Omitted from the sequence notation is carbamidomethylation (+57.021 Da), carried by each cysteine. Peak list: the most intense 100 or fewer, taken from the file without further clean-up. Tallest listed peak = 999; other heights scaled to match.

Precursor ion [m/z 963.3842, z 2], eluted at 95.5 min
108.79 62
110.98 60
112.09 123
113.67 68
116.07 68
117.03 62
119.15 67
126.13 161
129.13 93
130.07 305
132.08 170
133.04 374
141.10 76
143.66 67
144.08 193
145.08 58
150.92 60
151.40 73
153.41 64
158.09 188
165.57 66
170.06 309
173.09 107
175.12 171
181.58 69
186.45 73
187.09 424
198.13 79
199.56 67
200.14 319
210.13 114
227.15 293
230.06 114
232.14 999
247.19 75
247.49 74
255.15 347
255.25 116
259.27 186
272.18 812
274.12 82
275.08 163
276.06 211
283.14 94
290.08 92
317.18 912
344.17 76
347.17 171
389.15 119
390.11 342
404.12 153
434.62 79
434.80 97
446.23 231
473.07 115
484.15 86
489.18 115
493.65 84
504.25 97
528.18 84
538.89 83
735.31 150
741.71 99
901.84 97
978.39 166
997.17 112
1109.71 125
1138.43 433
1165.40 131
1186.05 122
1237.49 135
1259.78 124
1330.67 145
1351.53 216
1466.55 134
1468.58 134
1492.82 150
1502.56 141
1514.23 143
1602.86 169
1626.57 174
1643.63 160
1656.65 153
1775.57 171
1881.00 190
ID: WICDNVCNECEVDGR - firm, 99%
Mods: only the fixed ones
Mass error: +1.9 ppm
Share of listed intensity explained: 36%
Bond coverage: 11 of 14
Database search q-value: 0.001
From protein: Uncharacterized protein (MGAL_10B054671, A0A8B6E647)
Location: 230-244
Organism: Mytilus galloprovincialis
Observed mass: 1924.754 Da
Assigned peaks:
- y2, 232.14
- a2, 272.18
- y9, 1138.43
- imm C(cam), 133.04
- int CDN, 390.11
- y4, 446.23
- y11, 1351.53
- y1-NH3, 158.09
- y13, 1626.57
- y1, 175.12
- y3, 347.17
- y8, 978.39
- int CNE, 404.12
- y6, 735.31
- y10, 1237.49
- y12, 1466.55
- imm R-NH3, 112.09
- int ICD, 389.15
- int CDNV, 489.18

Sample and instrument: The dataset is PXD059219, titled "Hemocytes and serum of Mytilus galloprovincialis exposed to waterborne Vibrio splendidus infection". Sample from Mytilus galloprovincialis. Sample details: run type: fraction series; material: hemocytes; tmt mix: 5 control and 5 Vibrio splendidus infected pools; fraction: high pH fraction 1. The peptides come from proteins digested with trypsin. Instrument for these spectra: LTQ Orbitrap Elite.